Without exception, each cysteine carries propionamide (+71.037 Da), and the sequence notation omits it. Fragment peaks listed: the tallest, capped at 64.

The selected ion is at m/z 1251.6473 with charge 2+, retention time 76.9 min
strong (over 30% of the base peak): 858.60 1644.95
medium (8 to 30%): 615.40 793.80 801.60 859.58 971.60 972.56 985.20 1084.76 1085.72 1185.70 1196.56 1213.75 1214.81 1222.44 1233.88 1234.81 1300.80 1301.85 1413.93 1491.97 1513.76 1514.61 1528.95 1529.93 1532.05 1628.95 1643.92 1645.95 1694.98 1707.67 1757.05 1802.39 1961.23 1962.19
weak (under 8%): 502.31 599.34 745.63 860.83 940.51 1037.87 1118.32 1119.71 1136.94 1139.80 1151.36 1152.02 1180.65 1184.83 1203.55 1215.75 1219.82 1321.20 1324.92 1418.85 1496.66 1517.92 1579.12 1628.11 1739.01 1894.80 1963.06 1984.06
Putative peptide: LWNQGFLDDLSELIGGEIVIDR (confident, 99%)
Theoretical neutral mass: 2501.2802 Da
Mass error: -0.1 ppm
Explained intensity: 61%
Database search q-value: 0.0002
Neutral mass: 2501.280 Da
Residues whose order the peaks leave open: L1-Q4, G16-E17, V19-R22
Interpreted peaks:
502.31 → y(4)
599.34 → b(5)
615.40 → y(5)
801.60 → y(7)
858.60 → y(8)
859.58 → b(7)
971.60 → y(9)
972.56 → y(9) iso1
1084.76 → y(10)
1085.72 → y(10) iso1
1184.83 → b(10)-H2O
1185.70 → b(10)-NH3
1213.75 → y(11)
1300.80 → y(12)
1301.85 → y(12) iso1
1413.93 → y(13)
1418.85 → b(12)
1513.76 → b(13)-H2O
1514.61 → b(13)-H2O iso1
1528.95 → y(14)
1529.93 → y(14) iso1
1643.92 → y(15)
1644.95 → b(14)
1645.95 → b(14) iso1
1739.01 → y(16)-H2O
1757.05 → y(16)
1961.23 → y(18)
1962.19 → y(18) iso1
1984.06 → b(18)-NH3

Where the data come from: The digestion used trypsin. The spectra come from LTQ Orbitrap Velos, and fragmentation was by CID. Expect fragment mass errors of up to 0.5 m/z.